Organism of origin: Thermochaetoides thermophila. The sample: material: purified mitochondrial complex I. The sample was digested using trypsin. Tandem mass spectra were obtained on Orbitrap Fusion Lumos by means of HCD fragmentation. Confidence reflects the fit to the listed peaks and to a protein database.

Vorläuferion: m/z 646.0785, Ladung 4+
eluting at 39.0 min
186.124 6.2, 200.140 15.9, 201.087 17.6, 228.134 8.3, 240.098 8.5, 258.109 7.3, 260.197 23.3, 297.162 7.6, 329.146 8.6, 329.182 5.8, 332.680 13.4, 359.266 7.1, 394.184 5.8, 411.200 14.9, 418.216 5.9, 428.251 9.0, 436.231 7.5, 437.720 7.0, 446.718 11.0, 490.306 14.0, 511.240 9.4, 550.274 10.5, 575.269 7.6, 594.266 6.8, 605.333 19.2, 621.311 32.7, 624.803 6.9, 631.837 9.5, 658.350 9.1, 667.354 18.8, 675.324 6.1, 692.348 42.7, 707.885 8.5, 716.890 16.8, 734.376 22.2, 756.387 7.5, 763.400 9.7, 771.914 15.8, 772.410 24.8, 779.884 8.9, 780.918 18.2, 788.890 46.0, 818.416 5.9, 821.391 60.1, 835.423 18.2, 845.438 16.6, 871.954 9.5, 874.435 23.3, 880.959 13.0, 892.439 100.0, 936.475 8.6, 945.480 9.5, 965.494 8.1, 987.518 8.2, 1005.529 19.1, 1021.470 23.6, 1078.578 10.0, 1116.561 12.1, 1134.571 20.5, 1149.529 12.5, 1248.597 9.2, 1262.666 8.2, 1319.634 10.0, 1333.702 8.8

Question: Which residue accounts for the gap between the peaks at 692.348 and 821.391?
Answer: A residue mass of 129.043, that of glutamate (E), matches the observed gap of 129.043.

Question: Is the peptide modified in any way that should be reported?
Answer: No, there is none to report.

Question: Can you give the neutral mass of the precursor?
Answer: By the relation M = (m/z − 1.00728) × 4, M is 2580.285 Da.

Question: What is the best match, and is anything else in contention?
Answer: GAVAHNAAEAEQVAKEIGTEDMVIK [99%]

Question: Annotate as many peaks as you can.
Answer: 200.140 [a3], 201.087 [internal-AE], 228.134 [b3], 240.098 [internal-EQ-H2O], 258.109 [internal-EQ], 260.197 [y2], 329.146 [internal-AEQ], 329.182 [internal-AKE], 359.266 [y3], 394.184 [internal-AHNA], 411.200 [b9++], 418.216 [y7++], 428.251 [internal-VAKE], 436.231 [b5], 446.718 [b10++], 490.306 [y4], 511.240 [b11++], 550.274 [b6], 575.269 [b12++], 605.333 [y5], 621.311 [b7], 624.803 [b13++], 631.837 [y11++], 658.350 [y12-H2O++], 667.354 [y12++], 675.324 [b8-NH3], 692.348 [b8], 707.885 [y13-H2O++], 716.890 [y13++], 734.376 [y6], 771.914 [y14-H2O++], 772.410 [y14-NH3++], 779.884 [b16-H2O++], 780.918 [y14++], 788.890 [b16++], 818.416 [y23+++], 821.391 [b9], 835.423 [y7], 845.438 [b17++], 871.954 [y16-H2O++], 874.435 [y8-H2O], 880.959 [y16++], 936.475 [y17-H2O++], 945.480 [y17++], 987.518 [y9-H2O], 1005.529 [y9], 1021.470 [b11], 1116.561 [y10-H2O], 1134.571 [y10], 1149.529 [b12], 1248.597 [b13], 1262.666 [y11], 1319.634 [b14], 1333.702 [y12]